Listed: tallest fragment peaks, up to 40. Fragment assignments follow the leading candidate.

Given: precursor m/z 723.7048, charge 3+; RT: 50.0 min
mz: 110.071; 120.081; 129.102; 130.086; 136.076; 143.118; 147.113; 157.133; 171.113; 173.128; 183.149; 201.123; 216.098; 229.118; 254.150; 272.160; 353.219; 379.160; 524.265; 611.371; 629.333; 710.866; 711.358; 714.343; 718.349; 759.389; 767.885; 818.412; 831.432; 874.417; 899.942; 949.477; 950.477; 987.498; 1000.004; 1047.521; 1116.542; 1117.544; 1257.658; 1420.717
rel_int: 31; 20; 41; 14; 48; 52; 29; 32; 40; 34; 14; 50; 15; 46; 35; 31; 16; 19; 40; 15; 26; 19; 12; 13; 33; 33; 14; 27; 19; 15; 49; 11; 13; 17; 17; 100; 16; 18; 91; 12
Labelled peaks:
- imm(F), 120.081
- y1-H2O, 129.102
- y1-NH3, 130.086
- imm(Y), 136.076
- a2, 143.118
- y1, 147.113
- b2, 171.113
- int. VT-CO, 173.128
- int. VT, 201.123
- int. TN, 216.098
- b3-H2O, 254.150
- b3, 272.160
- b4-H2O, 353.219
- int. YTN, 379.160
- y9^2+, 524.265
- y11^2+, 629.333
- y12^2+, 710.866
- y13^2+, 767.885
- y14^2+, 818.412
- y15^2+, 899.942
- y16^2+, 949.477
- y8, 950.477
- y17^2+, 1000.004
- y9, 1047.521
- y11, 1257.658
- y12, 1420.717
Peptide: AVTVYTNYPLPGEAFNREK
Posterior probability: 99%
Runners-up: -
Theoretical neutral mass: 2168.0902 Da | Error: +1.1 ppm | Matched intensity: 73% | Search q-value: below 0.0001 | Organism: Mus musculus

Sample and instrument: Organisms in this study: Homo sapiens and Mus musculus. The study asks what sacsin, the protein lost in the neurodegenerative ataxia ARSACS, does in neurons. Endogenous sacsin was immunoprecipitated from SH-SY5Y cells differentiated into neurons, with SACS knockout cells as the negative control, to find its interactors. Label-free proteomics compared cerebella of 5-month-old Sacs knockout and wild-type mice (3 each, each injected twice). Sample details: strain: C57BL/6; material: cerebellum; genotype: Sacs knockout; extract: whole tissue lysate (8 M urea); method: Orbitrap Exploris 480. Protein cleavage by trypsin. The technique used to fragment the peptides was HCD.